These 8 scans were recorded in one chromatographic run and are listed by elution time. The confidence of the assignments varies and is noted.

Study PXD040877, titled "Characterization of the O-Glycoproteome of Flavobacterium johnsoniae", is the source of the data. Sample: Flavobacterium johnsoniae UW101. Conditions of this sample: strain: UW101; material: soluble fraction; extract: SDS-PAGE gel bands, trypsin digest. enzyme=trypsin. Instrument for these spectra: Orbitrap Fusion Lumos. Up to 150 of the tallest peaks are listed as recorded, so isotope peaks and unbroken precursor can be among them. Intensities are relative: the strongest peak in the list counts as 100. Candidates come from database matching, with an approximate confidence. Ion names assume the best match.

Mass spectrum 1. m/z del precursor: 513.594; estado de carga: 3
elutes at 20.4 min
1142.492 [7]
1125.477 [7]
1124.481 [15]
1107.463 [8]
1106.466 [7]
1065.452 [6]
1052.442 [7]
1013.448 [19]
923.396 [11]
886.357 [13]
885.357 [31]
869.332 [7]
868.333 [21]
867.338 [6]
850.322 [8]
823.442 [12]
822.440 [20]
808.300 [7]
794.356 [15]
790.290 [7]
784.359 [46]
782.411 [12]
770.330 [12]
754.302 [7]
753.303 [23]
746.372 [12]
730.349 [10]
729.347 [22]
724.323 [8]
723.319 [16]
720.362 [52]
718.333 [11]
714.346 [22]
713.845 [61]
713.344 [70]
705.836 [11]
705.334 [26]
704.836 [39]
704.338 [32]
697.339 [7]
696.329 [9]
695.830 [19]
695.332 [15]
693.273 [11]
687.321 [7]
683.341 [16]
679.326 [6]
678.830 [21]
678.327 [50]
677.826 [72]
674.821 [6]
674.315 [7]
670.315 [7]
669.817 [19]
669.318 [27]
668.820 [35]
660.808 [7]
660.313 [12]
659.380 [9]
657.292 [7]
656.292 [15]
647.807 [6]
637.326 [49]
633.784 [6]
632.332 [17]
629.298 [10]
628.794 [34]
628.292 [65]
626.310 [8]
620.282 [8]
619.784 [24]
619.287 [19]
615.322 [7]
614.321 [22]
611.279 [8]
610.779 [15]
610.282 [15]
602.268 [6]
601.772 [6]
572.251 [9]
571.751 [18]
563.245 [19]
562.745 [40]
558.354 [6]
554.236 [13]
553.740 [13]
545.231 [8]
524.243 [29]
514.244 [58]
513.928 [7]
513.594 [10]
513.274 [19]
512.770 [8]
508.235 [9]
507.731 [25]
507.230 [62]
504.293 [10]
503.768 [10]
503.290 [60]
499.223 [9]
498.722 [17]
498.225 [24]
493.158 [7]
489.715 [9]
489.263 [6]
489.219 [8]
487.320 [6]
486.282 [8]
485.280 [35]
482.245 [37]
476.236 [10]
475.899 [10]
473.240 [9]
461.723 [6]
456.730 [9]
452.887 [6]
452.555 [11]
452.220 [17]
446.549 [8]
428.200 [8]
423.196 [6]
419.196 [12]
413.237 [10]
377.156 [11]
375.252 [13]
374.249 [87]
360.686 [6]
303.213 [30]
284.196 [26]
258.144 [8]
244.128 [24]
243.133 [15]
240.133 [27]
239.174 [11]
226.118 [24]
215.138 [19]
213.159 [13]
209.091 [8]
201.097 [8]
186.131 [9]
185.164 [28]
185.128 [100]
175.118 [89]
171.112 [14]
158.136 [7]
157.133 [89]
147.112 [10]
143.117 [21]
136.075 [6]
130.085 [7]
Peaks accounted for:
175.118 y1+
303.213 y2+
374.249 y3+
503.290 y4+
632.332 y5+
746.372 y6+
885.357 y7+
1013.448 y8+
507.230 y8++
1142.492 y9+
571.751 y9++
628.292 y10++
419.196 y10+++
677.826 y11++
452.220 y11+++
713.344 y12++
475.899 y12+++
185.128 b2+
284.196 b3+
485.280 y4-H2O+
614.321 y5-H2O+
729.347 y6-NH3+
868.333 y7-NH3+
498.225 y8-H2O++
1124.481 y9-H2O+
562.745 y9-H2O++
619.287 y10-H2O++
619.784 y10-NH3++
668.820 y11-H2O++
704.338 y12-H2O++
704.836 y12-NH3++
674.315 b12-NH3++
157.133 a2+
513.594 prec+++
143.117 int. AV-CO
171.112 int. AV
185.164 int. VI-CO
213.159 int. VI
215.138 int. IE-CO
240.133 int. EK-H2O
243.133 int. IE
258.144 int. EK
413.237 int. AVIE
158.136 a2+ 13C
186.131 b2+ 13C
375.252 y3+ 13C
452.555 y11+++ 13C
452.887 y11+++ 13C2
476.236 y12+++ 13C
486.282 y4-H2O+ 13C
498.722 y8-H2O++ 13C
499.223 y8-H2O++ 13C2
504.293 y4+ 13C
507.731 y8++ 13C
508.235 y8++ 13C2
513.928 prec+++ 13C
563.245 y9-H2O++ 13C
572.251 y9++ 13C
615.322 y5-H2O+ 13C
620.282 y10-NH3++ 13C
628.794 y10++ 13C
629.298 y10++ 13C2
669.318 y11-H2O++ 13C
669.817 y11-H2O++ 13C2
670.315 y11-H2O++ 13C3
674.821 b12-NH3++ 13C
678.327 y11++ 13C
678.830 y11++ 13C2
679.326 y11++ 13C3
705.334 y12-NH3++ 13C
705.836 y12-NH3++ 13C2
713.845 y12++ 13C
714.346 y12++ 13C2
730.349 y6-NH3+ 13C
869.332 y7-NH3+ 13C
886.357 y7+ 13C
1125.477 y9-H2O+ 13C
Proposed sequence: IAVIEKDNEEAKR plus an aluminium ion in place of three protons (+23.958 Da), site not determined (confidence 90%)

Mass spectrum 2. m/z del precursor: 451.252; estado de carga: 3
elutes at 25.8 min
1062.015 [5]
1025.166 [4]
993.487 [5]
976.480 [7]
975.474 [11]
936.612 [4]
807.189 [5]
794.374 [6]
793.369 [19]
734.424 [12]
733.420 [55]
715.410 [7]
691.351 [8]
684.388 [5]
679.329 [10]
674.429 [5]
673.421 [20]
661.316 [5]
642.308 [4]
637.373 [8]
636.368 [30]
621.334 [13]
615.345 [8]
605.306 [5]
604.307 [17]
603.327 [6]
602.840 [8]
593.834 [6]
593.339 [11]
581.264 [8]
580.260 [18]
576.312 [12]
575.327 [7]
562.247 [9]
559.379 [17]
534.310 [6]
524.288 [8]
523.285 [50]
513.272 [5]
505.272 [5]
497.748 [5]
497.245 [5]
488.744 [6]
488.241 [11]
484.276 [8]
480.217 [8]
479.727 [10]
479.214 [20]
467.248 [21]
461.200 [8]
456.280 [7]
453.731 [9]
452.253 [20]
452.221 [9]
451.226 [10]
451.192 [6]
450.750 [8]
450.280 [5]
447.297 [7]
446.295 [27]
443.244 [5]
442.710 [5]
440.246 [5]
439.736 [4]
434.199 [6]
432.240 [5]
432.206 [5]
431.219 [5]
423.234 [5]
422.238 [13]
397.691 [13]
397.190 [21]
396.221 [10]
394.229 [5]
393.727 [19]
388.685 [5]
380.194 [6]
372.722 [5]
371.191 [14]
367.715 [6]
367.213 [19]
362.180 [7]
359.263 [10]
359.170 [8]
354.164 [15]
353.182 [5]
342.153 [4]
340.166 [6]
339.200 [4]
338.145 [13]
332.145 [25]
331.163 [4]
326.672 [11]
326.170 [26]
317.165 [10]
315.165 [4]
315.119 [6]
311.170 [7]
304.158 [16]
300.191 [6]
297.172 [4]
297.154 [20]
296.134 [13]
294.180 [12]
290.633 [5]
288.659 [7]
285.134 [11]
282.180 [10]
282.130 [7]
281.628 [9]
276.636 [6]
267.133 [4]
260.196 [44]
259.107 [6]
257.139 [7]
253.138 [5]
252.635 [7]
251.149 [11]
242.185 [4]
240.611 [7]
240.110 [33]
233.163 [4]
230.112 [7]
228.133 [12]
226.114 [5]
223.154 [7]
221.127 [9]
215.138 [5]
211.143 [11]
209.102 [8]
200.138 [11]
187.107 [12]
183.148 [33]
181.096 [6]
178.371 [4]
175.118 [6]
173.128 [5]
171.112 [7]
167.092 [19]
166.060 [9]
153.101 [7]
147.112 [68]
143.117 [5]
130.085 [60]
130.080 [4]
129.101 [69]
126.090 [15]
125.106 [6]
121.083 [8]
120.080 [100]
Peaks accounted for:
147.112 y1+
260.196 y2+
359.263 y3+
446.295 y4+
559.379 y5+
673.421 y6+
534.310 y9++
602.840 y10++
285.134 b2+
479.214 b3+
240.110 b3++
580.260 b4+
290.633 b4++
679.329 b5+
340.166 b5++
793.369 b6+
397.190 b6++
453.731 b7++
993.487 b8+
497.245 b8++
603.327 b10++
129.101 y1-H2O+
130.085 y1-NH3+
242.185 y2-H2O+
215.138 y4-NH3++
461.200 b3-H2O+
562.247 b4-H2O+
281.628 b4-H2O++
661.316 b5-H2O+
331.163 b5-H2O++
975.474 b8-H2O+
488.241 b8-H2O++
257.139 a2+
282.180 int. LSV-H2O
297.154 int. TVN-H2O
300.191 int. LSV
315.165 int. TVN
120.080 immonium F
121.083 immonium F 13C
240.611 b3++ 13C
282.130 b4-H2O++ 13C
397.691 b6++ 13C
447.297 y4+ 13C
480.217 b3+ 13C
488.744 b8-H2O++ 13C
497.748 b8++ 13C
581.264 b4+ 13C
674.429 y6+ 13C
794.374 b6+ 13C
976.480 b8-H2O+ 13C
Proposed sequence: FHH(cam)TVNLSVLK (confidence 75%) or anything else (confidence 25%)

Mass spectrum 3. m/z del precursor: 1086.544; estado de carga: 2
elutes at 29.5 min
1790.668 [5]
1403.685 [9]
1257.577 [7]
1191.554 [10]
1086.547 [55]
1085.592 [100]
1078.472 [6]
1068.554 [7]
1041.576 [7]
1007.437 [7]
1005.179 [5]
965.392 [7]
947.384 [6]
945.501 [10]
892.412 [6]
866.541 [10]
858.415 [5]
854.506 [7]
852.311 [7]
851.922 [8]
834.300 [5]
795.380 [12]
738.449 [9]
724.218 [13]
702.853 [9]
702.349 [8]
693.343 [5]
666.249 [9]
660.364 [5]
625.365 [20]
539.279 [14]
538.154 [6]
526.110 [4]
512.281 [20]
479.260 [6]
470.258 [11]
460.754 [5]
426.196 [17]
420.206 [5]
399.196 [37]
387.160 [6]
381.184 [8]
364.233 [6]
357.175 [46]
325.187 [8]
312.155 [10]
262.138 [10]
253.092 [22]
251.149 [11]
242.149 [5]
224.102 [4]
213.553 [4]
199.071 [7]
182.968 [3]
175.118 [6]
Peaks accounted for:
262.138 y2+
399.196 y3+
512.281 y4+
625.365 y5+
738.449 y6+
866.541 y7+
1403.685 y11+
702.349 y11++
795.380 y13++
851.922 y14++
357.175 b3+
470.258 b4+
381.184 y3-H2O+
693.343 y11-H2O++
1086.547 prec++
242.149 int. QI
251.149 int. LH
253.092 int. HD
364.233 int. ILH
387.160 int. RDD
479.260 int. ILHD
538.154 int. DC(triox)RD
702.853 y11++ 13C
Proposed sequence: IDQIIADC(triox)RDDKIILHDK (confidence 85%) or anything else (confidence 15%)

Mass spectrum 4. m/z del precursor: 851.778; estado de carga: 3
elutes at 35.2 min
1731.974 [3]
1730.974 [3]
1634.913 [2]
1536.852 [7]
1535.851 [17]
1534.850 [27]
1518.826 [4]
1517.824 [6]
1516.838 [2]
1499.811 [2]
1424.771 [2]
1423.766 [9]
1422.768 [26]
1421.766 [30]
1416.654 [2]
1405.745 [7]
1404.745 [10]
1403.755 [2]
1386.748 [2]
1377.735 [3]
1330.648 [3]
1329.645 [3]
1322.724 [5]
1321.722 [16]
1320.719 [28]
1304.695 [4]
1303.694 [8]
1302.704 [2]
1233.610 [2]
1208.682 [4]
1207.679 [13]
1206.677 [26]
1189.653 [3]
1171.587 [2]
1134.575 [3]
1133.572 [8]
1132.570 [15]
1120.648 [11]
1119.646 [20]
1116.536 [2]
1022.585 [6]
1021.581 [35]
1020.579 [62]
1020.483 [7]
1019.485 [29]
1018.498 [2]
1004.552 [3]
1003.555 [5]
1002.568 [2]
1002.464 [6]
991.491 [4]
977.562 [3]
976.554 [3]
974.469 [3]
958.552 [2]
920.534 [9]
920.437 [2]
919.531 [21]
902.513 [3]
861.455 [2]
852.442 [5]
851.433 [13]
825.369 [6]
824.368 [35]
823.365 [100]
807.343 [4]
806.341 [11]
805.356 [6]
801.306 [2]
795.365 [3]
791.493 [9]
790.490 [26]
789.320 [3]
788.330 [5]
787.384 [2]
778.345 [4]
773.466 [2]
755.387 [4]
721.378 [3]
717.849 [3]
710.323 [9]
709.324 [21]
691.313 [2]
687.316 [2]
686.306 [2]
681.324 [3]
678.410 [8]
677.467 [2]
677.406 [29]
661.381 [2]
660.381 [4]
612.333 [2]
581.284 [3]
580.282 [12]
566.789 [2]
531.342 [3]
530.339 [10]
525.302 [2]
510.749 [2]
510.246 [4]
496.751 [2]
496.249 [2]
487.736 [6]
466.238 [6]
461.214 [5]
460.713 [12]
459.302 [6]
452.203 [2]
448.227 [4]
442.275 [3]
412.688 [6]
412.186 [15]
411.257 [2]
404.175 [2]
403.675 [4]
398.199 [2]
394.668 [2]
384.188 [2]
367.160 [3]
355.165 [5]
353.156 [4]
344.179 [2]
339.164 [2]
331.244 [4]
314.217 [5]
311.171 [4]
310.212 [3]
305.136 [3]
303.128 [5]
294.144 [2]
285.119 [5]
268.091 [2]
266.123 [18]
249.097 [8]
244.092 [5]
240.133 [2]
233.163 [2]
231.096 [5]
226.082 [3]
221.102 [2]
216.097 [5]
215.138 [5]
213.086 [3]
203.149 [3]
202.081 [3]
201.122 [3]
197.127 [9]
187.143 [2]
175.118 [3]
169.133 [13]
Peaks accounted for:
175.118 y1+
331.244 y2+
459.302 y3+
530.339 y4+
677.406 y5+
790.490 y6+
919.531 y7+
1020.579 y8+
1119.646 y9+
1206.677 y10+
1320.719 y11+
1421.766 y12+
1534.850 y13+
1730.974 y15+
266.123 b2+
353.156 b3+
466.238 b4+
580.282 b5+
709.324 b6+
355.165 b6++
823.365 b7+
412.186 b7++
460.713 b8++
1019.485 b9+
510.246 b9++
1132.570 b10+
566.789 b10++
1233.610 b11+
717.849 b13++
314.217 y2-NH3+
442.275 y3-NH3+
660.381 y5-NH3+
773.466 y6-NH3+
902.513 y7-NH3+
1002.568 y8-H2O+
1003.555 y8-NH3+
1189.653 y10-NH3+
1302.704 y11-H2O+
1303.694 y11-NH3+
1403.755 y12-H2O+
1404.745 y12-NH3+
1516.838 y13-H2O+
1517.824 y13-NH3+
249.097 b2-NH3+
448.227 b4-H2O+
691.313 b6-H2O+
805.356 b7-H2O+
806.341 b7-NH3+
403.675 b7-NH3++
452.203 b8-NH3++
1002.464 b9-NH3+
1329.645 b12-H2O+
681.324 a6+
795.365 a7+
991.491 a9+
169.133 int. PV-CO
187.143 int. LT-CO
197.127 int. PV
201.122 int. SL
202.081 int. NS
213.086 int. TE-H2O
215.138 int. LT
216.097 int. QS
226.082 int. NE-H2O
231.096 int. TE
244.092 int. NE
285.119 int. TNS-H2O
303.128 int. TNS
310.212 int. PVL
311.171 int. NPV
344.179 int. TEI
411.257 int. PVLT
525.302 int. PVLTN
612.333 int. PVLTNS
404.175 b7-NH3++ 13C
412.688 b7++ 13C
461.214 b8++ 13C
510.749 b9++ 13C
531.342 y4+ 13C
581.284 b5+ 13C
661.381 y5-NH3+ 13C
678.410 y5+ 13C
710.323 b6+ 13C
791.493 y6+ 13C
807.343 b7-NH3+ 13C
824.368 b7+ 13C
825.369 b7+ 13C2
920.534 y7+ 13C
1004.552 y8-NH3+ 13C
1020.483 b9+ 13C
1021.581 y8+ 13C
1022.585 y8+ 13C2
1120.648 y9+ 13C
1133.572 b10+ 13C
1134.575 b10+ 13C2
1207.679 y10+ 13C
1208.682 y10+ 13C2
1304.695 y11-NH3+ 13C
1321.722 y11+ 13C
1322.724 y11+ 13C2
1330.648 b12-H2O+ 13C
1405.745 y12-NH3+ 13C
1422.768 y12+ 13C
1423.766 y12+ 13C2
1424.771 y12+ 13C3
1518.826 y13-NH3+ 13C
1535.851 y13+ 13C
1536.852 y13+ 13C2
1731.974 y15+ 13C
Proposed sequence: HQSLNENPVLTNSVTEIFAQK(me2)R (confidence 70%) or HQSLNENPVLTNSVTEIFAQKR(me2) (confidence 20%)

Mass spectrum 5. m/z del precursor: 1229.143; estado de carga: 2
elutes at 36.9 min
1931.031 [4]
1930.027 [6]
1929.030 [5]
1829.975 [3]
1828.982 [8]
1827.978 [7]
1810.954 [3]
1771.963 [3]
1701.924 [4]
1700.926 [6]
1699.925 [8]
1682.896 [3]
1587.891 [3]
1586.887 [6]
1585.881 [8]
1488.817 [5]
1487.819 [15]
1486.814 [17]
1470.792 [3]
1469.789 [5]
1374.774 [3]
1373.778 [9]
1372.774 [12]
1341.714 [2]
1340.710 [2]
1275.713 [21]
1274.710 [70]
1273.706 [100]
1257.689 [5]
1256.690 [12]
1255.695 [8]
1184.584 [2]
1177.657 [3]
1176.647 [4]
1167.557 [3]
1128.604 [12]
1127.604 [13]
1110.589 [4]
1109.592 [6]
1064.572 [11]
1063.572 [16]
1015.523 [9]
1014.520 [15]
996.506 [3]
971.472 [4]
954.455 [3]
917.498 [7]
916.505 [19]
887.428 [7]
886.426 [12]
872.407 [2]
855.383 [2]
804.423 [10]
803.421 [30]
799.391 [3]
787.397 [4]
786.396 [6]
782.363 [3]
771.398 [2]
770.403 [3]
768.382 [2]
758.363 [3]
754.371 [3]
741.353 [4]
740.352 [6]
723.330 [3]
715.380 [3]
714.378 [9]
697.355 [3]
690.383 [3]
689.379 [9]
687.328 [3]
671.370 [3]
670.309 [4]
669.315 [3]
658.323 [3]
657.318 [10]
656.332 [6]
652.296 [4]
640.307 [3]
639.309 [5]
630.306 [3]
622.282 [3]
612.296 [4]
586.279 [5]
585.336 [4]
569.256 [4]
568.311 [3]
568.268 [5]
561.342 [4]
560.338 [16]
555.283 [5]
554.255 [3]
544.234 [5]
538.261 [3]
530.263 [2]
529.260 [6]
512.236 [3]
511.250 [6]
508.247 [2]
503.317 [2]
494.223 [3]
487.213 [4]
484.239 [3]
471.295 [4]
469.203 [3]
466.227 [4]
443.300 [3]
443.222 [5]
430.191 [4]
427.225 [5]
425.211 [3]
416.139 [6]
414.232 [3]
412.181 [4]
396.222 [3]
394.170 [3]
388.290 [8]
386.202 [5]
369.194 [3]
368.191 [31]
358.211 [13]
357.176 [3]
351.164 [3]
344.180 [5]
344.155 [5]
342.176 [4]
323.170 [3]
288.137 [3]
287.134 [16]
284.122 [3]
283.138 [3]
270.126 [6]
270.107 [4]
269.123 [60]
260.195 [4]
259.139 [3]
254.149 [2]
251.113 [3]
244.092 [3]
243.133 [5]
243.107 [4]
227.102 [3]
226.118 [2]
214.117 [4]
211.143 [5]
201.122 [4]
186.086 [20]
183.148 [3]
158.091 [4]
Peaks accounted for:
260.195 y2+
388.290 y3+
503.317 y4+
560.338 y5+
689.379 y6+
803.421 y7+
916.505 y8+
1063.572 y9+
1176.647 y10+
1273.706 y11+
1372.774 y12+
1486.814 y13+
1585.881 y14+
1699.925 y15+
1827.978 y17+
1929.030 y18+
186.086 b2+
287.134 b3+
386.202 b4+
529.260 b5+
630.306 b6+
687.328 b7+
758.363 b8+
872.407 b9+
971.472 b10+
1184.584 b12+
671.370 y6-H2O+
786.396 y7-NH3+
1255.695 y11-H2O+
1256.690 y11-NH3+
1469.789 y13-NH3+
1682.896 y15-NH3+
1810.954 y17-NH3+
1127.604 y21-H2O++
269.123 b3-H2O+
270.107 b3-NH3+
368.191 b4-H2O+
511.250 b5-H2O+
512.236 b5-NH3+
612.296 b6-H2O+
669.315 b7-H2O+
740.352 b8-H2O+
855.383 b9-NH3+
954.455 b10-NH3+
1167.557 b12-NH3+
158.091 a2+
259.139 a3+
183.148 int. PL-CO
201.122 int. TV
211.143 int. PL
214.117 int. NV
243.107 int. GAN
243.133 int. VE(me)
244.092 int. NE
342.176 int. GANV
344.155 int. TGAN
344.180 int. TVE(me)
357.176 int. INE
358.211 int. PLF
414.232 int. GDKI
416.139 int. NEGD
427.225 int. NVNV
430.191 int. EGDK
471.295 int. PLFI
585.336 int. PLFIN
714.378 int. PLFINE
270.126 b3-H2O+ 13C
288.137 b3+ 13C
369.194 b4-H2O+ 13C
530.263 b5+ 13C
561.342 y5+ 13C
690.383 y6+ 13C
715.380 int. PLFINE 13C
741.353 b8-H2O+ 13C
787.397 y7-NH3+ 13C
804.423 y7+ 13C
1064.572 y9+ 13C
1177.657 y10+ 13C
1257.689 y11-NH3+ 13C
1274.710 y11+ 13C
1275.713 y11+ 13C2
1373.778 y12+ 13C
1374.774 y12+ 13C2
1470.792 y13-NH3+ 13C
1487.819 y13+ 13C
1488.817 y13+ 13C2
1586.887 y14+ 13C
1587.891 y14+ 13C2
1700.926 y15+ 13C
1701.924 y15+ 13C2
1828.982 y17+ 13C
1829.975 y17+ 13C2
1930.027 y18+ 13C
1931.031 y18+ 13C2
Proposed sequence: NATVE(me)TGANVNVPLFINEGDKIK (confidence 90%)

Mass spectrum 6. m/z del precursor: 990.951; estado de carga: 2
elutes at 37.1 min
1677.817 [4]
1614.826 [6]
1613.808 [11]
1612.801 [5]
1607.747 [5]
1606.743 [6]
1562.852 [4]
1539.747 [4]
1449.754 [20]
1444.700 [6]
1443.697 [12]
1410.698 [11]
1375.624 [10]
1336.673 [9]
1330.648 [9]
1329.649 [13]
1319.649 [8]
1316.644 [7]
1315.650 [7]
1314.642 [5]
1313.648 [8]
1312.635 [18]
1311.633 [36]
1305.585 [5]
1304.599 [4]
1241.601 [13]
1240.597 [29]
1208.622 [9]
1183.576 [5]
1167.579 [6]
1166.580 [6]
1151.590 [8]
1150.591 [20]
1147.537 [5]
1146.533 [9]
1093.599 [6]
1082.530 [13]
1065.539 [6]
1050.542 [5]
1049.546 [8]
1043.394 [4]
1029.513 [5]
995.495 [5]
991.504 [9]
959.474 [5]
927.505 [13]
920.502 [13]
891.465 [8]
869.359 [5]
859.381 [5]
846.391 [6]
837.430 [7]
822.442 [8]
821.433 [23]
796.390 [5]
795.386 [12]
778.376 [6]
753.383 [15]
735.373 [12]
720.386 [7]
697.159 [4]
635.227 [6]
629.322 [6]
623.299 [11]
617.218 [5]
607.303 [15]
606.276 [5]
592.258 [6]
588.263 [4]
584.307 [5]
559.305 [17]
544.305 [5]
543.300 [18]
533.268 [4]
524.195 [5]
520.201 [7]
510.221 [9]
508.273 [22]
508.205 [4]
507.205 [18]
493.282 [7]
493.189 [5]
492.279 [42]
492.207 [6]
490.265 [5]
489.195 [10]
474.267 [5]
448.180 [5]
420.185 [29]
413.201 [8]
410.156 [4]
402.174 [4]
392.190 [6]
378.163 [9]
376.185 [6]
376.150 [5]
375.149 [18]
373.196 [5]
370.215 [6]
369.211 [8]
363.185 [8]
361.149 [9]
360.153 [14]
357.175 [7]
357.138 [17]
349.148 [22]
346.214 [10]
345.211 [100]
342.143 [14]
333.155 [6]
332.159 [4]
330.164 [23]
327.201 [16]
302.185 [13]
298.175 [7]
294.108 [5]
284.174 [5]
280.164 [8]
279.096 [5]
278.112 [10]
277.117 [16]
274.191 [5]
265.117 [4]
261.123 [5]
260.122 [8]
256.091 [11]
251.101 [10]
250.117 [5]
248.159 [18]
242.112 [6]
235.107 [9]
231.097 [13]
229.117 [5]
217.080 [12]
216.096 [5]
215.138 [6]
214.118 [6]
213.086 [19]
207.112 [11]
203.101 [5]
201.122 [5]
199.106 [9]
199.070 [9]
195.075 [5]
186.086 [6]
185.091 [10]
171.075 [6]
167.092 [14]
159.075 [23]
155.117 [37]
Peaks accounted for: no ion series assigned
Proposed sequence: unidentified

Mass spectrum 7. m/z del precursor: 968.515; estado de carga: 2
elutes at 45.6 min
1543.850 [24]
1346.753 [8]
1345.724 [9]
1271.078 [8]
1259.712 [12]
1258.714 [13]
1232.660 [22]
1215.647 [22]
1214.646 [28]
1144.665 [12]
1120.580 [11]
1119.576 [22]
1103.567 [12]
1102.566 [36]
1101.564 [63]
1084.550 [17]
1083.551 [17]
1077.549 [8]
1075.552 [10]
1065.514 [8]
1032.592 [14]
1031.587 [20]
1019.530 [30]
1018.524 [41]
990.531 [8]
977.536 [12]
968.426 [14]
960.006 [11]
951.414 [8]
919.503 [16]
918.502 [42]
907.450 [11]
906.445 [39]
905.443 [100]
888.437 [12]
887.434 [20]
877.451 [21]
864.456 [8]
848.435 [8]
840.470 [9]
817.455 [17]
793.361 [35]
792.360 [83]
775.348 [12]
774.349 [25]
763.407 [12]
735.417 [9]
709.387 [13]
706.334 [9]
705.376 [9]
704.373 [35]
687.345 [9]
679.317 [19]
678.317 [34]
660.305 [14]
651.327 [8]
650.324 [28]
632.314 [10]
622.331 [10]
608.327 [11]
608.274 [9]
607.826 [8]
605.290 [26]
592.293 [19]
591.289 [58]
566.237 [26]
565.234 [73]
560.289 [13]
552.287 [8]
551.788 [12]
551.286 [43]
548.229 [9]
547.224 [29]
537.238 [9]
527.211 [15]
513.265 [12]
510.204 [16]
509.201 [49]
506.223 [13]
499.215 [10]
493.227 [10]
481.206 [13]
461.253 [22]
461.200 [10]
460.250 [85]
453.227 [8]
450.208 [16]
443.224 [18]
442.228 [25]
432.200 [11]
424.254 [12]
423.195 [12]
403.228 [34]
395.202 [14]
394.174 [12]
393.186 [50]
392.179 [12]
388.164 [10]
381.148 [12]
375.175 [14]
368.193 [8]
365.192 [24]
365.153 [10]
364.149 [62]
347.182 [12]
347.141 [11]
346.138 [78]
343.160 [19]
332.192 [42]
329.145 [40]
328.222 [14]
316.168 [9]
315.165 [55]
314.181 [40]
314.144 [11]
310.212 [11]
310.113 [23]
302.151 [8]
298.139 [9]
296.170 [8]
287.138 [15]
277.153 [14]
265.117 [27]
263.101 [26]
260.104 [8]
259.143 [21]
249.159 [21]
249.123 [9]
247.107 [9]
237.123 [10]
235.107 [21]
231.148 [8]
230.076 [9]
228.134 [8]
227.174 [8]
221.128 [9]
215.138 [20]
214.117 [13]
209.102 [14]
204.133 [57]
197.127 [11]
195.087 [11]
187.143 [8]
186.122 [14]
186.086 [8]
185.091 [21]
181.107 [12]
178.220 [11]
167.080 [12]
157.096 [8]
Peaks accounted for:
204.133 y2+
332.192 y3+
403.228 y4+
460.250 y5+
591.289 y6+
704.373 y7+
817.455 y8+
918.502 y9+
1031.587 y10+
1144.665 y11+
1258.714 y12+
1543.850 y15+
185.091 b2+
393.186 b4+
450.208 b5+
565.234 b6+
678.317 b7+
792.360 b8+
905.443 b9+
453.227 b9++
1018.524 b10+
1119.576 b11+
560.289 b11++
1232.660 b12+
186.122 y2-H2O+
314.181 y3-H2O+
315.165 y3-NH3+
443.224 y5-NH3+
687.345 y7-NH3+
167.080 b2-H2O+
375.175 b4-H2O+
432.200 b5-H2O+
547.224 b6-H2O+
660.305 b7-H2O+
774.349 b8-H2O+
887.434 b9-H2O+
1101.564 b11-H2O+
551.286 b11-H2O++
1214.646 b12-H2O+
607.826 b12-H2O++
157.096 a2+
228.134 a3+
365.192 a4+
537.238 a6+
650.324 a7+
877.451 a9+
990.531 a10+
960.006 prec-NH3++
181.107 int. AH-CO
186.086 int. QG
187.143 int. IT-CO
195.087 int. HG
197.127 int. IT-H2O
209.102 int. AH
215.138 int. IT
227.174 int. LI
260.104 int. MGA
302.151 int. LMG
310.113 int. HGD
310.212 int. LIT-H2O
314.144 int. GAQG
328.222 int. LIT
343.160 int. DIN
381.148 int. AHGD
388.164 int. MGAQ
423.195 int. HGDI
316.168 y3-NH3+ 13C
461.253 y5+ 13C
548.229 b6-H2O+ 13C
551.788 b11-H2O++ 13C
552.287 b11-H2O++ 13C2
566.237 b6+ 13C
592.293 y6+ 13C
608.327 b12-H2O++ 13C
651.327 a7+ 13C
679.317 b7+ 13C
705.376 y7+ 13C
775.348 b8-H2O+ 13C
793.361 b8+ 13C
888.437 b9-H2O+ 13C
906.445 b9+ 13C
907.450 b9+ 13C2
919.503 y9+ 13C
1019.530 b10+ 13C
1032.592 y10+ 13C
1102.566 b11-H2O+ 13C
1103.567 b11-H2O+ 13C2
1120.580 b11+ 13C
1215.647 b12-H2O+ 13C
1259.712 y12+ 13C
Proposed sequence: (ac)-AAAHGDINLITLLMGAQGK (confidence 85%) or anything else (confidence 15%)

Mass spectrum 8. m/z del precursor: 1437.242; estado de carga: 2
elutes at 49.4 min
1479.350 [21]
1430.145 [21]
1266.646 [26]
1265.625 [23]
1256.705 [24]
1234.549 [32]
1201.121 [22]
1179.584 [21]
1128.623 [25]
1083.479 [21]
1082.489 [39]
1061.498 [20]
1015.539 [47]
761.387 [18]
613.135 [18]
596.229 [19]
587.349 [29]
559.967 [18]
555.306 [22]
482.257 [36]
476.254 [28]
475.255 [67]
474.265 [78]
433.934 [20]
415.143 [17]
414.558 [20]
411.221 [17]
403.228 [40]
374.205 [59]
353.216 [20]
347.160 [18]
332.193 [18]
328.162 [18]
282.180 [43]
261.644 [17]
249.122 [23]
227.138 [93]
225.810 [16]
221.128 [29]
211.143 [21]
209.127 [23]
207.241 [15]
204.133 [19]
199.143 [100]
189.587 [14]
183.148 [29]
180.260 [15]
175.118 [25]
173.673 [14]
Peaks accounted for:
204.133 y2+
332.193 y3+
403.228 y4+
474.265 y5+
587.349 y6+
1015.539 y10+
1128.623 y11+
1256.705 y12+
227.138 b2+
374.205 b3+
475.255 b4+
209.127 b2-H2O+
199.143 a2+
183.148 int. PI-CO
211.143 int. PI
221.128 int. FT-CO
249.122 int. FT
282.180 int. PIA
328.162 int. AAQG
353.216 int. PIAA
482.257 int. PIAAE
476.254 b4+ 13C
Proposed sequence: (ac)-AIFTPIAAEFEANEAKIDAELIAAQGK (confidence 35%) or anything else (confidence 65%)